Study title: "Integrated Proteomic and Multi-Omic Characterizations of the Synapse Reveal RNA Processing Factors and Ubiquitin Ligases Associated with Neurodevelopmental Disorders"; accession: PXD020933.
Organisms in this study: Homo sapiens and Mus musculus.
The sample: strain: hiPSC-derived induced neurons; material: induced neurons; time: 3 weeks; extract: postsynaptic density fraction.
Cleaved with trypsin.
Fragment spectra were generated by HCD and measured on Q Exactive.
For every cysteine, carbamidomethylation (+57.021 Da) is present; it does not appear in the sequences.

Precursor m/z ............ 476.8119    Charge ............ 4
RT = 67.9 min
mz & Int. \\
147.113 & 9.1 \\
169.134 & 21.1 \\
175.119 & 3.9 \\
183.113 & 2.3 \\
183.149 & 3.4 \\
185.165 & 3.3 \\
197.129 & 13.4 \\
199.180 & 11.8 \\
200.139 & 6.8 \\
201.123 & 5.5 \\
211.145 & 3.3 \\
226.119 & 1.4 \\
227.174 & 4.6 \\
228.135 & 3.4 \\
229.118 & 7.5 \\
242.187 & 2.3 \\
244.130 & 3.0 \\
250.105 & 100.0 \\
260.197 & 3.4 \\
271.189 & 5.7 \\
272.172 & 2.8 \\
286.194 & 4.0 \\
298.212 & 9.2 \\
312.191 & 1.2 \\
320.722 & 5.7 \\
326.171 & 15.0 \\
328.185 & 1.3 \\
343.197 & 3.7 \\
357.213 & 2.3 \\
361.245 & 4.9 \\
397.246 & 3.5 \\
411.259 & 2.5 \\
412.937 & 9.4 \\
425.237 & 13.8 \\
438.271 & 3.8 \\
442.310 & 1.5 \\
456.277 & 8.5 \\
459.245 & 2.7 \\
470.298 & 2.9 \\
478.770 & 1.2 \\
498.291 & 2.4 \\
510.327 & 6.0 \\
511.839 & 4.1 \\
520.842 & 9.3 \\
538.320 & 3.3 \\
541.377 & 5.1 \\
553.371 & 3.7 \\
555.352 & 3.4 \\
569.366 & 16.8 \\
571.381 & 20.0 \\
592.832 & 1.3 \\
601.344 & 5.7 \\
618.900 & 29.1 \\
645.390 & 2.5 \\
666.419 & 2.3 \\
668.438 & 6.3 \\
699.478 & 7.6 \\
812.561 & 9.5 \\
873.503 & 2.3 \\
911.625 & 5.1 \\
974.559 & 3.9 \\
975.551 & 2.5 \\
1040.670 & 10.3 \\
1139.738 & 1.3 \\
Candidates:
  VDKILVPVEVIKPITLK (0.99)
Precursor error: +3.3 ppm
Intensity explained: 45%
Backbone bonds with an ion: 13 of 16
Neutral mass: 1903.218 Da
Assigned peaks:
- 147.113: y1
- 260.197: y2
- 361.245: y3
- 571.381: y5
- 286.194: y5(2+)
- 699.478: y6
- 812.561: y7
- 911.625: y8
- 1040.670: y9
- 520.842: y9(2+)
- 1139.738: y10
- 618.900: y11(2+)
- 412.937: y11(3+)
- 343.197: b3
- 456.277: b4
- 569.366: b5
- 668.438: b6
- 242.187: y2-18
- 553.371: y5-18
- 511.839: y9-18(2+)
- 326.171: b3-17
- 438.271: b4-18
- 538.320: b10-17(2+)
- 312.191: int. PIT
- 328.185: int. VEV
- 357.213: int. DKI
- 425.237: int. VPVE
- 470.298: int. DKIL
- 666.419: int. PVEVIK